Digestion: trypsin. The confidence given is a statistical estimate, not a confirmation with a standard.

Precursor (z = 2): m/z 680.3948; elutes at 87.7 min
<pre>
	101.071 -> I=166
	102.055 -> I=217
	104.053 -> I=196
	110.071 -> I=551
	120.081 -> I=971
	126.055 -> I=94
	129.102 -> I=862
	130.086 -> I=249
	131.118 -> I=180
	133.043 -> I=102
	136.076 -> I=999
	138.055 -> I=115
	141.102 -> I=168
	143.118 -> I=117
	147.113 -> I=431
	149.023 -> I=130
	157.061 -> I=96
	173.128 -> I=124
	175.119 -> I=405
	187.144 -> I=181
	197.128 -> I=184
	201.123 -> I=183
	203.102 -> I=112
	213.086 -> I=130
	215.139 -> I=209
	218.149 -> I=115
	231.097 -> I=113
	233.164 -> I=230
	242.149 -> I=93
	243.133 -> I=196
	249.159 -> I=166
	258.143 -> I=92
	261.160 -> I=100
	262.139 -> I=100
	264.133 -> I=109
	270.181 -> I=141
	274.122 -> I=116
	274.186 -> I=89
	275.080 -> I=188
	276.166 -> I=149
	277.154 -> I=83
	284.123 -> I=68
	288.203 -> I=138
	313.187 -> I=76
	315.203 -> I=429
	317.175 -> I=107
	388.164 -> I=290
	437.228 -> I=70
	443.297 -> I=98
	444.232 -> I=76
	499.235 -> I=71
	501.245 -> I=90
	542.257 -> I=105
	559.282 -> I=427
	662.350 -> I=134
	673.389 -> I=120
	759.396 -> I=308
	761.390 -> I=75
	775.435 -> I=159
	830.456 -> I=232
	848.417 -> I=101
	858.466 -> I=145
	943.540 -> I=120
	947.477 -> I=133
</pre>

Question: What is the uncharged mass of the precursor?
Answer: Neutral mass: 1358.775 Da; formula: (m/z − 1.00728) × 2.

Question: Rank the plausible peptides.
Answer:
#1 VGIFLC(+57.02)NLKPAK, high

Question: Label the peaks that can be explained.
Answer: F immonium (120.081) | a2 (129.102) | y1-NH3 (130.086) | C(cam) immonium (133.043) | y1 (147.113) | y2-NH3 (201.123) | y2 (218.149) | b3 (270.181) | y3 (315.203) | internal LC(+57.02)N (388.164) | y4 (443.297) | internal LC(+57.02)NL (501.245) | y7 (830.456) | y8 (943.540)

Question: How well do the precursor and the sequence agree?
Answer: m/z calculated: 680.3945. Resulting error: +0.5 ppm.